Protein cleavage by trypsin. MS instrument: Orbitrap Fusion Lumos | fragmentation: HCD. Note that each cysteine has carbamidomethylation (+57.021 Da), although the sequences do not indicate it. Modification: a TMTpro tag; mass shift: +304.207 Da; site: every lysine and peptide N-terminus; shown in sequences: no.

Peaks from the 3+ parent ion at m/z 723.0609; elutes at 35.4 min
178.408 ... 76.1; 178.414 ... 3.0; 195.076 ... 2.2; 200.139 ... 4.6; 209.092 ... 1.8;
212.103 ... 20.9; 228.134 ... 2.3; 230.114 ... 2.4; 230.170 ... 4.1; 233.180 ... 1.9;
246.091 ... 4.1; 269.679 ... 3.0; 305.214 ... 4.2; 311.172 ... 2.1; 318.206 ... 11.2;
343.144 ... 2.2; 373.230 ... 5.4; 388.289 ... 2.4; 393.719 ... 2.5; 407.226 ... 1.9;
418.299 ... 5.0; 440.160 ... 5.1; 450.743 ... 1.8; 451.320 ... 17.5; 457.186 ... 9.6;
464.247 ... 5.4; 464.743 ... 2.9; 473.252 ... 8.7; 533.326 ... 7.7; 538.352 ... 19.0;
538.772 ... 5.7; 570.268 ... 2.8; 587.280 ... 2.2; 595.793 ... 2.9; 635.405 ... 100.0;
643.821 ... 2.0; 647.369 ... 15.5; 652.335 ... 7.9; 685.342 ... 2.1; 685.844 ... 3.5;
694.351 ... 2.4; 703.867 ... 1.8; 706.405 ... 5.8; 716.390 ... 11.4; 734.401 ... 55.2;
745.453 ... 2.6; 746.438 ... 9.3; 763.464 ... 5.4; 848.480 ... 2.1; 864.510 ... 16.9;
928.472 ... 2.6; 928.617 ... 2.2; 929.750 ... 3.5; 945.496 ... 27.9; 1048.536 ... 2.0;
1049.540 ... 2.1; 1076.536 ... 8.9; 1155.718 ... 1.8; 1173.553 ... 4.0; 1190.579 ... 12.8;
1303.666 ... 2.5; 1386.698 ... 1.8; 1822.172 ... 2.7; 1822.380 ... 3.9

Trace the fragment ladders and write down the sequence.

Precursor record: m/z 723.0609 | charge 3+ | neutral mass 2166.161 Da.

y ladder from the C-terminus, baseline water + proton = 19.018:
y1 451.320: +432.302 = K(+304.21)
y2 538.352: +87.032 = S
y3 635.405: +97.053 = P
y4 763.464: +128.059 = Q
y5 864.510: +101.046 = T
From the final y ion to the full peptide (MH+): 1302.66 = residues not identified by this step

Start at 1.007 (a proton) and follow the b series from the N-terminus:
b1 418.299: +417.292 = L/I with the terminal +304.21
b2 533.326: +115.027 = D
b3 647.369: +114.043 = N
b4 734.401: +87.032 = S
b6 945.496: +211.095 = maybe N + P; order not shown
b7 1076.536: +131.040 = M
b8 1190.579: +114.043 = N
b9 1303.666: +113.087 = L/I

Putting the steps together: LDNS{211.095}MNLTQPSK. This is not a full sequence. Read L as L or I.

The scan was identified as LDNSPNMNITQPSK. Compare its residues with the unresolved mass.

PN weighs 211.096, for the gap of 211.095.
Whole peptide: calculated 2166.160 Da, measured 2166.161.

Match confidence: 99%
Assignments: 200.139 -> internal-NI-CO | 212.103 -> internal-PN | 228.134 -> internal-NI | 230.114 -> internal-TQ | 246.091 -> internal-NM | 269.679 -> y2++ | 305.214 -> cleaved tag | 318.206 -> y3++ | 343.144 -> internal-PNM | 373.230 -> y4-H2O++ | 418.299 -> b1 | 451.320 -> y1 | 457.186 -> internal-PNMN | 533.326 -> b2 | 538.352 -> y2 | 570.268 -> internal-PNMNI | 635.405 -> y3 | 647.369 -> b3 | 706.405 -> a4 | 716.390 -> b4-H2O | 734.401 -> b4 | 745.453 -> y4-H2O | 746.438 -> y4-NH3 | 763.464 -> y4 | 864.510 -> y5 | 928.472 -> b6-NH3 | 945.496 -> b6 | 1048.536 -> a7 | 1049.540 -> a7 isotope | 1076.536 -> b7 | 1173.553 -> b8-NH3 | 1190.579 -> b8 | 1303.666 -> b9 | 1386.698 -> b10-H2O